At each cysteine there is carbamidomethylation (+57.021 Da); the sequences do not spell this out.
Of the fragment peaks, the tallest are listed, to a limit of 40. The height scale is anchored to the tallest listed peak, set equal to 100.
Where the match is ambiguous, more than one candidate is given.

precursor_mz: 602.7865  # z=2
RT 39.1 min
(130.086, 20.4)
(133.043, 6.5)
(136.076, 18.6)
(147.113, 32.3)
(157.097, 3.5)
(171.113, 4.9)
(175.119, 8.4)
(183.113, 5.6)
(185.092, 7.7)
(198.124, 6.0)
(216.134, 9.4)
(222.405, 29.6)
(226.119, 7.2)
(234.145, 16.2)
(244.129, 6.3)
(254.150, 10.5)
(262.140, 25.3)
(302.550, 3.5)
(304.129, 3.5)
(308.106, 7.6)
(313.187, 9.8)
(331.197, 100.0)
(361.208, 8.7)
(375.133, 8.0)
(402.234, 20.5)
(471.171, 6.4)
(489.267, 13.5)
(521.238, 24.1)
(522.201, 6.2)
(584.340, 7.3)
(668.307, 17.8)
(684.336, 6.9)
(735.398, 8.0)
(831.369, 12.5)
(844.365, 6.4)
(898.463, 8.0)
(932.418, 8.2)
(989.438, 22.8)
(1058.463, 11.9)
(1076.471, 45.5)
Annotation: y1 at 147.113, y2 at 262.140, y3 at 361.208, y4 at 521.238, y5 at 668.307, y6 at 831.369, y7 at 932.418, y8 at 989.438, y9 at 1076.471, b2 at 216.134, b6 at 684.336, b7 at 844.365, b9 at 1058.463, y1-NH3 at 130.086, y2-H2O at 244.129, b2-H2O at 198.124, internal FC at 308.106, internal CVD at 375.133, internal YFC at 471.171, internal FCVD at 522.201, Imm-C(cam) at 133.043, Imm-Y at 136.076
Call: KSGTYFCVDK - very high
Calculated mass: 1203.5594 Da | Cleavages seen: 9 of 9 | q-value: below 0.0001 | Protein: Ferredoxin-thioredoxin reductase catalytic chain, chloroplastic (KK1_038874, A0A151RBF4) | Species: Cajanus cajan

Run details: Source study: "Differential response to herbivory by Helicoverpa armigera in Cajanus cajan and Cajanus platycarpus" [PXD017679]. Organism: Cajanus cajan. Sample conditions: material: leaf. Digestion: trypsin. Mass spectrometer used: Q Exactive HF.